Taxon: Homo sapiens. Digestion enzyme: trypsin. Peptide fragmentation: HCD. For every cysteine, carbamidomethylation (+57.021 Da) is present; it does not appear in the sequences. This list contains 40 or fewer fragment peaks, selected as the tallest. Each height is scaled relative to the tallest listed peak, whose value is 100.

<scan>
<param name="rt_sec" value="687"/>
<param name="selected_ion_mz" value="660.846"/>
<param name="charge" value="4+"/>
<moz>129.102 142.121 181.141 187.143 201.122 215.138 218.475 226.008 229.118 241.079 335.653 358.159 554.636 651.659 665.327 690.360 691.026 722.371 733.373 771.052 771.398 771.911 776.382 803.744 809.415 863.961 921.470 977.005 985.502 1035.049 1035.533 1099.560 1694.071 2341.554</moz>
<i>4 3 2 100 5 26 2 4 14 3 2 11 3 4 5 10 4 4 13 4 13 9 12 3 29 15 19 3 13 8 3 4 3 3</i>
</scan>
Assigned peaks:
- 187.14: a2
- 201.12: int(IS)
- 215.14: b2
- 229.12: int(VE)
- 358.16: int(VEE)
- 665.33: y11^2
- 690.36: y18^3
- 733.37: y19^3
- 771.40: y13^2
- 776.38: y20^3
- 809.42: y21^3
- 863.96: y15^2
- 921.47: y16^2
- 985.50: y17^2
- 1099.56: b10
Proposed sequence: TIVEEVQDGKVISSREQ[Deamidated]VHQTTR [tentative]; alternatively TIVEEVQDGKVISSREQVHQ[Deamidated]TTR [tentative]
From protein: Keratin, type I cytoskeletal 17 (KRT17, Q04695) | Species: Homo sapiens | Measured neutral mass: 2639.355 Da